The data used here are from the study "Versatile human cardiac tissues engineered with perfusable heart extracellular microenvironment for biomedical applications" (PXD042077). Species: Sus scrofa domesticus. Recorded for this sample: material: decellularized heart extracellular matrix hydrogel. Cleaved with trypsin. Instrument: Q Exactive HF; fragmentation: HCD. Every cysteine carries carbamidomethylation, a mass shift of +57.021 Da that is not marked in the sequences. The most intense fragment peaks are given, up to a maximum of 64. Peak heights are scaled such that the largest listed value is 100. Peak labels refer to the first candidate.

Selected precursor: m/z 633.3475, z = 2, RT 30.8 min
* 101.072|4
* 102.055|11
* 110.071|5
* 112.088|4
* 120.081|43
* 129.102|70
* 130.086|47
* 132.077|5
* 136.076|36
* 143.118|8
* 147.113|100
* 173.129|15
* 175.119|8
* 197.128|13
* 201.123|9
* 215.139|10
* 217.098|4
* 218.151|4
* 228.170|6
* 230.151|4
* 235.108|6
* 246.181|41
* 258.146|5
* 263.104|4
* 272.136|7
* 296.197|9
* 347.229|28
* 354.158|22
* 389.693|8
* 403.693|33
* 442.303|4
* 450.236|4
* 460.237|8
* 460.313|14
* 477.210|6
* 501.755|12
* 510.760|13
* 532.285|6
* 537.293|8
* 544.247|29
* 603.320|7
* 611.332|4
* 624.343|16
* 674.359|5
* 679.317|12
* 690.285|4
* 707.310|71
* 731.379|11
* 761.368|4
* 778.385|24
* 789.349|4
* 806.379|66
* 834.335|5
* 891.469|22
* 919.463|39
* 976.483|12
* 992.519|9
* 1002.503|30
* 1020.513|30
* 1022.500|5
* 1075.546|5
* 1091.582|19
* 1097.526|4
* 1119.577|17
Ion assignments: 147.11 is y1 | 707.31 is b6 | 129.10 is y1-H2O | 806.38 is b7 | 130.09 is y1-NH3 | 246.18 is y2 | 919.46 is b8 | 136.08 is immonium Y | 403.69 is b7++ | 1020.51 is b9 | 1002.50 is b9-H2O | 544.25 is b5 | 347.23 is y3 | 778.39 is a7 | 354.16 is b6++ | 891.47 is a8 | 1091.58 is y10-H2O | 1119.58 is b10 | 624.34 is prec-H2O++ | 173.13 is internal-TV-CO | 460.31 is y4 | 197.13 is internal-LT-H2O | 510.76 is b9++ | 679.32 is a6 | 501.76 is b9-H2O++ | 215.14 is internal-LT | 992.52 is a9 | 201.12 is internal-TV | 460.24 is b8++ | 272.14 is b2 | 228.17 is y2-H2O | 101.07 is immonium Q | 112.09 is immonium R-NH3 | 442.30 is y4-H2O | 690.29 is b6-NH3 | 789.35 is b7-NH3
Sequence: RDSGQYVLTVK
Probability correct: 99%
Runners-up: none found
Chemical formula: C55H92N16O18
Precursor error: +2.3 ppm
Measured neutral mass: 1264.680 Da
Residues whose order the peaks leave open: R1-D2, S3-Q5